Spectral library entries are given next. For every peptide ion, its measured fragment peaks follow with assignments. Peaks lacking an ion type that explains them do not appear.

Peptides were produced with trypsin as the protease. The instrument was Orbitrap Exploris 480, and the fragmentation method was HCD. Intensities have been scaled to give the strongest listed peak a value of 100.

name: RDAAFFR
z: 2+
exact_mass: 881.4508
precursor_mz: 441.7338
Mz: [112.087, 120.081, 157.109, 158.092, 175.119, 255.109, 272.133, 305.161, 414.209, 433.220, 533.284, 540.292, 544.254, 561.279, 611.329, 680.354, 708.348, 709.336, 726.358]
height: [22, 63, 11, 29, 94, 6, 13, 16, 21, 100, 21, 8, 13, 53, 37, 31, 28, 40, 41]
annotation: ["immonium R-NH3", "immonium F", "y1-H2O", "y1-NH3", "y1", "b2-NH3", "b2", "y2-NH3", "b4", "p-NH3++", "a5", "y4", "b5-NH3", "b5", "y5", "a6", "b6", "y6-NH3", "y6"]
Match probability: 99%